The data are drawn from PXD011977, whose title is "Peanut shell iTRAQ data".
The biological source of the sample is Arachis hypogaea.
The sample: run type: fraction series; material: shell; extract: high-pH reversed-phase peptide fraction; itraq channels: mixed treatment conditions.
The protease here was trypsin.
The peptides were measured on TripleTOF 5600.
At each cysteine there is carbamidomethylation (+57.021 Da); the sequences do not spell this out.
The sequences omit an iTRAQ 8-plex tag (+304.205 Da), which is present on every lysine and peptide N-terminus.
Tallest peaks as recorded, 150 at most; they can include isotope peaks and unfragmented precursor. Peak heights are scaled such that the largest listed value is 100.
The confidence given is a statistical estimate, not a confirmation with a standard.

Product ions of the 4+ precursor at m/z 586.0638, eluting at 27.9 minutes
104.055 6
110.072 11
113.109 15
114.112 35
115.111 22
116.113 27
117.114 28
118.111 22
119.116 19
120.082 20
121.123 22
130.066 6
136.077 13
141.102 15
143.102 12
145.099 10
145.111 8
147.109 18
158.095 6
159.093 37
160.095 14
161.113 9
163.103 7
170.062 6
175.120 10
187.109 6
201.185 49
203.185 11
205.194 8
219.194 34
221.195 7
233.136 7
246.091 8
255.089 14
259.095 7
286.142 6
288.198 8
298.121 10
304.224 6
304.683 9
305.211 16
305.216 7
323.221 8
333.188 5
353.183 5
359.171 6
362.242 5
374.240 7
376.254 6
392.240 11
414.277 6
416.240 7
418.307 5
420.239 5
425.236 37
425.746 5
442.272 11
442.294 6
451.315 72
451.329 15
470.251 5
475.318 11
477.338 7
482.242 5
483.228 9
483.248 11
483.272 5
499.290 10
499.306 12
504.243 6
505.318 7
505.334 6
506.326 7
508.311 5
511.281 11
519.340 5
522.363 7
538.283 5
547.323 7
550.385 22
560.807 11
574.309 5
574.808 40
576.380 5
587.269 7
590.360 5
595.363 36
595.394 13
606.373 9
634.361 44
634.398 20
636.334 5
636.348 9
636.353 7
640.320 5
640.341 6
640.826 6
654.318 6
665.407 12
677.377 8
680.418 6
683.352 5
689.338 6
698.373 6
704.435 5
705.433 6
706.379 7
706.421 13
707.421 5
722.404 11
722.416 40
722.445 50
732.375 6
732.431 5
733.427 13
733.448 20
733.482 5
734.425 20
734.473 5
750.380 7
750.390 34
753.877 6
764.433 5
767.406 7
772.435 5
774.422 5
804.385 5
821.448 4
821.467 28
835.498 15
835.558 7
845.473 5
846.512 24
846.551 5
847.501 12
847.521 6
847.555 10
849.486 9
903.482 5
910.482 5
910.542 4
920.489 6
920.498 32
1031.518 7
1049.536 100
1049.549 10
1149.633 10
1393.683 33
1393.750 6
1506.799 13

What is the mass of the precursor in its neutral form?
2340.226 Da, obtained as 4 × (m/z − 1.00728).

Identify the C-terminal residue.
K, that is, lysine.

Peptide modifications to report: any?
The answer is no.

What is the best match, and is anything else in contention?
HGHNVAEVMNLIGDVK
Certainty: 99%
Also possible: none in contention

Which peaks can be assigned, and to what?
M immonium 104.055
H immonium 110.072
tag reporter 113.109
tag reporter 114.112
tag reporter 115.111
tag reporter 116.113
tag reporter 117.114
tag reporter 118.111
tag reporter 119.116
tag reporter 121.123
internal IGD 286.142
tag ion 305.211
internal MNL 359.171
a1 414.277
b5(2+) 425.236
b1 442.272
y1 451.315
b2 499.290
y2 550.385
b8(2+) 574.808
b3 636.353
b9(2+) 640.320
b9(2+) isotope 640.826
y3 665.407
y4-H2O 704.435
y4 722.445
b4-H2O 732.375
b4 750.390
b11(2+) 753.877
b6-NH3 903.482
b6 920.498
b7-H2O 1031.518
b7 1049.549
b10 1393.683
b11 1506.799

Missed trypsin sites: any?
There are none.

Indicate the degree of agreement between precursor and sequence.
Taking 586.0781 as the calculated m/z, the error equals -24.4 ppm.

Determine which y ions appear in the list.
y1, y2, y3 and y4.

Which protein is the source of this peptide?
ribose-phosphate diphosphokinase (Ahy_A02g009996, A0A445EIR7), residues 285 to 300; number of other genes with the same peptide: 2.